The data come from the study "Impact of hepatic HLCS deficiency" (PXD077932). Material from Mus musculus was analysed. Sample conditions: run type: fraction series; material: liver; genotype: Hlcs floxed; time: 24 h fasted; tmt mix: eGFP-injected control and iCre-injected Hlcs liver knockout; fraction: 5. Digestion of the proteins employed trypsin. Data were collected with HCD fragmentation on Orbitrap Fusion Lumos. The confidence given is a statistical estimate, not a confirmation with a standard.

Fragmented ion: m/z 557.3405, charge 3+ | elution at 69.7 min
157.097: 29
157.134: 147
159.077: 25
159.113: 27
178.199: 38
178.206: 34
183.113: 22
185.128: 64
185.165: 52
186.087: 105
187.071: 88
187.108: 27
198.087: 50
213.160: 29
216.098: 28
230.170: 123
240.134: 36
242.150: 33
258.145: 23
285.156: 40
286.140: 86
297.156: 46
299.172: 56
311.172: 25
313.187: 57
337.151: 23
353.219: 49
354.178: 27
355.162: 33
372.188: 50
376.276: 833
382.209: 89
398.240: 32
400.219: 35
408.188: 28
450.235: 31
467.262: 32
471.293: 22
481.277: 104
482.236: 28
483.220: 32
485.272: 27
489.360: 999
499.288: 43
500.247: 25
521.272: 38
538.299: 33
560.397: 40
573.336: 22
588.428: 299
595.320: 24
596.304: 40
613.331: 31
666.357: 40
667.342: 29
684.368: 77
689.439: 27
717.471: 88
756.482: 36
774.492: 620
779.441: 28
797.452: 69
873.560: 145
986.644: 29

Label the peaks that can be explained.
y1 +K(+229.16) = 376.28, y2 +L = 489.36, y3 +V = 588.43, y4 +E = 717.47, y5 +G = 774.49, y6 +V = 873.56, y7 +I = 986.64, b2 +AL = 185.13, b3 +Q = 313.19, b4 +S = 400.22, b5 +V = 499.29, b7 +GQ = 684.37, b8 +I = 797.45, y5-H2O = 756.48, b4-H2O = 382.21, b5-H2O = 481.28, b6-H2O = 538.30, b7-H2O = 666.36, b7-NH3 = 667.34, b8-H2O = 779.44, a2 = 157.13, a5 = 471.29, int(VG) = 157.10, int(GE-CO) = 159.08, int(SV-CO) = 159.11, int(IV-CO) = 185.17, int(GQ) = 186.09, int(GE) = 187.07, int(SV) = 187.11, int(QS-H2O) = 198.09, int(IV) = 213.16, int(QS) = 216.10, int(LQ) = 242.15, int(VGQ) = 285.16, int(VGE) = 286.14, int(GQI) = 299.17, int(QSVG) = 372.19, int(VGQI) = 398.24, intact tag = 230.17

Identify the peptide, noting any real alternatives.
1. ALQSVGQIVGEVLK(+229.16) | 99%

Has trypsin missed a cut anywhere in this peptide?
No missed sites.

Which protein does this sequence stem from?
26S proteasome regulatory subunit 10B (Psmc6, P62334), residues 49 to 62.